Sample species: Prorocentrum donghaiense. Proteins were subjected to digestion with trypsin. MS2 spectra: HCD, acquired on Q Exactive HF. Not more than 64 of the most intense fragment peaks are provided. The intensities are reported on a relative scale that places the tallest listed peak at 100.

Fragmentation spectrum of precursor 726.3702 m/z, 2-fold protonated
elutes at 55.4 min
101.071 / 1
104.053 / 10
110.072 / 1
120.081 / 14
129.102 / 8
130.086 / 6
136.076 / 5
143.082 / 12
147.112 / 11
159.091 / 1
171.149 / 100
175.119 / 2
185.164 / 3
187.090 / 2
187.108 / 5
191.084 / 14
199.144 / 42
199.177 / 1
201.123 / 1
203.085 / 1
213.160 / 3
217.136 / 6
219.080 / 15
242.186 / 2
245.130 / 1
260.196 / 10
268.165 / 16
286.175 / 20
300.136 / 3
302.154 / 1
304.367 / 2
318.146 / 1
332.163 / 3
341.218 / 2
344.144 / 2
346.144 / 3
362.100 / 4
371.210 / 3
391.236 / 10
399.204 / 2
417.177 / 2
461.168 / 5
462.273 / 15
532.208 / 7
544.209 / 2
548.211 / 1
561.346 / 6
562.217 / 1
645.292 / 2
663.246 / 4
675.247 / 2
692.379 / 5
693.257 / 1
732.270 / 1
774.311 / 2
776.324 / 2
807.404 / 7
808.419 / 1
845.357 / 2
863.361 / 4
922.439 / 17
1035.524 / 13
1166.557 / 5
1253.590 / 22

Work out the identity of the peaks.
mz,ion
147.112,y1
260.196,y2
391.236,y3
462.273,y4
561.346,y5
692.379,y6
807.404,y7
922.439,y8
1035.524,y9
1253.590,y11
199.144,b2
129.102,y1-H2O
130.086,y1-NH3
399.204,b4-H2O
171.149,a2
242.186,a3
191.084,internal AM[+15.9949]-CO
203.085,internal AM
217.136,internal ML-CO
219.080,internal AM[+15.9949]
245.130,internal ML
302.154,internal MVA
318.146,internal VAM[+15.9949]
332.163,internal AM[+15.9949]I
344.144,internal IDD
346.144,internal DMV
362.100,internal DDM
417.177,internal DMVA
461.168,internal DDMV
104.053,imm M

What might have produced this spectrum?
{"VVAM[+15.9949]IDDMVAMLK": "99%"}

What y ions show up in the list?
y1, y2, y3, y4, y5, y6, y7, y8, y9 and y11.

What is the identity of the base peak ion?
m/z 171.149 is identified as a2, representing the first 2 residues (VV), charge 1+, minus CO.

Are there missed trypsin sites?
Missed sites: 0.